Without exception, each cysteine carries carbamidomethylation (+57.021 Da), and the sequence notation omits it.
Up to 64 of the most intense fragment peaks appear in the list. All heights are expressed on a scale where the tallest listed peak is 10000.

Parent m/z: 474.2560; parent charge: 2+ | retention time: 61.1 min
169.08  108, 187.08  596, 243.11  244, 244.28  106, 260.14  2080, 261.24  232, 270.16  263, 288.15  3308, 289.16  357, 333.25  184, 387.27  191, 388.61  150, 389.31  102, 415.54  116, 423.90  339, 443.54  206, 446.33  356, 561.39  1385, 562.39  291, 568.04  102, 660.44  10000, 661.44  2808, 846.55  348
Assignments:
  333.25 y2 +WK
  446.33 y3 +L
  561.39 y4 +D
  660.44 y5 +V
  846.55 y6 +W
  423.90 y6^2
  288.15 b2 +TW
  387.27 b3 +V
  270.16 b2-H2O
  260.14 a2
  562.39 y4 isotope
  661.44 y5 isotope
Peptide call: TWVDLWK
Estimated confidence: near certain, 99%
Modified residues: none | Chemical formula: C47H66N10O11 | Monoisotopic mass: 946.4913 Da | Intensity explained: 90% | Bond coverage: 5 of 6 | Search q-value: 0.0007 | Precursor neutral mass: 946.497 Da | Order taken from the database: W6-K7

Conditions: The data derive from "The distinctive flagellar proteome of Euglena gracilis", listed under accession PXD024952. Origin (species): Euglena gracilis. Conditions of this sample: strain: Z1; medium: Hutner's medium; material: flagellar fraction. The sample was digested using trypsin. Instrument: LTQ Orbitrap Velos (fragmentation by CID). Fragments were measured at unit resolution, so match them within 0.5 m/z.